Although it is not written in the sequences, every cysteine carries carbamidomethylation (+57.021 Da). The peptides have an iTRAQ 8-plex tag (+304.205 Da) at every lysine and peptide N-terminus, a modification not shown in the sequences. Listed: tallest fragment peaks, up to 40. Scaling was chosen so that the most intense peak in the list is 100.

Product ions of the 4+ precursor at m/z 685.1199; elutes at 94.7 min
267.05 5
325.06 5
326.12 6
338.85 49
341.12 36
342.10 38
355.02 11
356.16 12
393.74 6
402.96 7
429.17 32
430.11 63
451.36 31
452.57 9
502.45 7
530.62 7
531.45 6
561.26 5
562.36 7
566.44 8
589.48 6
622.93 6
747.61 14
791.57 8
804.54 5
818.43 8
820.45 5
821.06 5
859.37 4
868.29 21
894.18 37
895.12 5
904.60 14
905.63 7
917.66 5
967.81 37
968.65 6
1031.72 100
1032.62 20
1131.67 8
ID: ELDELVGAIEEHFFQPQK
Certainty: 0.99
Not ruled out: nothing close
Mods: only the fixed ones | Calculated monoisotopic mass: 2736.4584 Da | Error: -2.9 ppm | Cleavages seen: 10 of 17 | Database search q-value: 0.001 | Protein: Phosphoglucomutase 2 (Pgm2, F7FLB2) | Position in protein: 618-635
Assignments:
1031.72: b15(2+)
338.85: y3(2+)
894.18: b13(2+)
967.81: b14(2+)
451.36: y1
868.29: y12(2+)
904.60: b5
747.61: y9(2+)
791.57: b4
1131.67: b8
402.96: y4(2+)
905.63: b5+i
562.36: y2-NH3
622.93: b9(2+)
804.54: y4
820.45: b12(2+)
917.66: y13(2+)

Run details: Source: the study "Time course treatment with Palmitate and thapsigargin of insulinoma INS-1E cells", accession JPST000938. The sample is from Rattus rattus. Recorded for this sample: material: INS-1E insulinoma cells; strain: INS-1E. Peptides were produced with trypsin as the protease. The mass spectrometer used was LTQ Orbitrap Velos, with CID as the fragmentation method. Fragments were measured at unit resolution, so match them within 0.5 m/z.